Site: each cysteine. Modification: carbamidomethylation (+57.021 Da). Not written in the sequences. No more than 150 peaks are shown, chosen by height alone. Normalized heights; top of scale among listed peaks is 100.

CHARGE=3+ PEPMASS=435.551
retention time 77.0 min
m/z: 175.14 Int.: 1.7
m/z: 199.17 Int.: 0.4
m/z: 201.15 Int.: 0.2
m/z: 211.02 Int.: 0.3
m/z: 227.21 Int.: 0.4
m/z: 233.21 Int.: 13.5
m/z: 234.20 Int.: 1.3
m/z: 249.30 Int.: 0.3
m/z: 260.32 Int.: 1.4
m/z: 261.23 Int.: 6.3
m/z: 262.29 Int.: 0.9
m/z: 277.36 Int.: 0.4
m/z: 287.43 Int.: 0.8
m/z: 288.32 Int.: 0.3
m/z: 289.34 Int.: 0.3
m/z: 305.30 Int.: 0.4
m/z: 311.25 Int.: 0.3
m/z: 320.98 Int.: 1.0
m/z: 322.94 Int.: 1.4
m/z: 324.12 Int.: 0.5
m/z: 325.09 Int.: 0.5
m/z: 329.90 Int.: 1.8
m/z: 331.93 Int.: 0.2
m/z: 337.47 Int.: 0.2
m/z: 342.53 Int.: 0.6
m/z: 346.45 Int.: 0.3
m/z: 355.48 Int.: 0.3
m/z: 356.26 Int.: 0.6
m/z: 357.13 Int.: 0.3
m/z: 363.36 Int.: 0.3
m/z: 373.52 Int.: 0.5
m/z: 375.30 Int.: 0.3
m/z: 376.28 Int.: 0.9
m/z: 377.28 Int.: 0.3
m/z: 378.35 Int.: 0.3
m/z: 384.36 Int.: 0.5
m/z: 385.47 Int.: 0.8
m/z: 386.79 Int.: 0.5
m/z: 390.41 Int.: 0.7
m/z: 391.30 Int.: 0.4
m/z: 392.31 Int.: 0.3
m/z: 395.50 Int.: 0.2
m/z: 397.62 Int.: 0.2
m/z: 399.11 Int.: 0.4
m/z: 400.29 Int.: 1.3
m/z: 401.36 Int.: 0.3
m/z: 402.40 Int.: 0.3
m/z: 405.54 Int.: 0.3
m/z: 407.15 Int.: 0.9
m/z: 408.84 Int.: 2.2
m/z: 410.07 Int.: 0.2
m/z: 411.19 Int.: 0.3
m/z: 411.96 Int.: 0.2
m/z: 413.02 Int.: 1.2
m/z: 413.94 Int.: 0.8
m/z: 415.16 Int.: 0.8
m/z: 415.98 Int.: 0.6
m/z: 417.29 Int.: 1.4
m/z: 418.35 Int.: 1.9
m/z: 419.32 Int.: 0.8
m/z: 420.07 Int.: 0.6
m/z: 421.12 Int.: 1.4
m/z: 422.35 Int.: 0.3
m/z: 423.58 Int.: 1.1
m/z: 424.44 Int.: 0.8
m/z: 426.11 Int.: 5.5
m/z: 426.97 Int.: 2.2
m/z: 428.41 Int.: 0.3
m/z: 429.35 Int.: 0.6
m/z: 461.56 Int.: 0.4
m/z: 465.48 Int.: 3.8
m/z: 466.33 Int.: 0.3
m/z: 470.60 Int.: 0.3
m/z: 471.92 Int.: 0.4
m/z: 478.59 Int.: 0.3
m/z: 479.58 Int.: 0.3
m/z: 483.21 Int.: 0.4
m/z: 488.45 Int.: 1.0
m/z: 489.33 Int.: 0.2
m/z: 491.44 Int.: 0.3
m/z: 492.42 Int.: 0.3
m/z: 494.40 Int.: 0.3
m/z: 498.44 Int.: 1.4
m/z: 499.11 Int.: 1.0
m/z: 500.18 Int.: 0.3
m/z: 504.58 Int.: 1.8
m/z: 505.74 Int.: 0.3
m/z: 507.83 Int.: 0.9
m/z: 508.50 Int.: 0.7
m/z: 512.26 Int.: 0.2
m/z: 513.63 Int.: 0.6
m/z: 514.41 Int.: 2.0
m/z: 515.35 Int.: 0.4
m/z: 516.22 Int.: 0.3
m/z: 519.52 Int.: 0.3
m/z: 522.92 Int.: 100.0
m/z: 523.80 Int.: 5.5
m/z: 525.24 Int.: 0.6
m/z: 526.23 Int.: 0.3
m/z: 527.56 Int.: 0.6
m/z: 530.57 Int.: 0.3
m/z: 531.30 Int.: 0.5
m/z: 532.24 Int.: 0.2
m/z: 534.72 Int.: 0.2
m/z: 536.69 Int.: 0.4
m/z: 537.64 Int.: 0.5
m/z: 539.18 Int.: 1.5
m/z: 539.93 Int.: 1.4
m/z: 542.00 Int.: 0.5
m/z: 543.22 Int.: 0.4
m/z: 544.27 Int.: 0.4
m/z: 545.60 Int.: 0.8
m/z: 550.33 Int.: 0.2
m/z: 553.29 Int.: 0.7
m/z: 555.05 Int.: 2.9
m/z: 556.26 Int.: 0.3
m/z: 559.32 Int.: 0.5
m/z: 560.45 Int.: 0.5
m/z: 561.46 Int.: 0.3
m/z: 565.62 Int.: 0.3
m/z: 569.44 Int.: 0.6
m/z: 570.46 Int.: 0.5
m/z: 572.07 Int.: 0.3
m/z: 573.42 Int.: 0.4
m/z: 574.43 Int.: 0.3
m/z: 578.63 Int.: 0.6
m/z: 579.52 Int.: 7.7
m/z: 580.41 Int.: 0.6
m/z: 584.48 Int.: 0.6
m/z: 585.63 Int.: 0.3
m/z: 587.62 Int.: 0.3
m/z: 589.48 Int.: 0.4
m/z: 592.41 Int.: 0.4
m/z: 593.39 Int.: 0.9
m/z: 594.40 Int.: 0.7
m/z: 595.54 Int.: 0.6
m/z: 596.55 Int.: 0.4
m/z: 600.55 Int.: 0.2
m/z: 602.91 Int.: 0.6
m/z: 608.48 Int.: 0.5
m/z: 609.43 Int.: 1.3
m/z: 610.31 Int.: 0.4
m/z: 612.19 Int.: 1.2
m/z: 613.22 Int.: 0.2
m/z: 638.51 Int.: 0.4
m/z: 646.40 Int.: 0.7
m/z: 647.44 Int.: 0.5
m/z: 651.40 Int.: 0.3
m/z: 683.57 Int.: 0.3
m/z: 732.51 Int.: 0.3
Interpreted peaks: 522.92 is y9++, 233.21 is a2, 261.23 is b2, 408.84 is y7++
Best match: [+42.0106]-M[+15.9949]AEVNVDEVIK
Match confidence: 0.25
Alternative assignments: something else [0.75]
Measured neutral mass: 1303.631 Da

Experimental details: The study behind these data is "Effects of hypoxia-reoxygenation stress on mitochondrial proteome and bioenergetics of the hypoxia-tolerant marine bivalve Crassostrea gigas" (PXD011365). Origin (species): Magallana gigas. The study asks how hypoxia-reoxygenation stress changes mitochondrial function and the mitochondrial proteome and phosphoproteome of the hypoxia-tolerant Pacific oyster. Gill mitochondria from oysters exposed to normoxia (control), 24 h hypoxia, or hypoxia followed by 1 h reoxygenation were analysed. Total mitochondrial proteome (n=3 per condition) and phosphoprotein-enriched fractions (n=5 per condition) were measured. Digestion was done with trypsin. Fragmented using CID. Fragment tolerance: 0.5 m/z.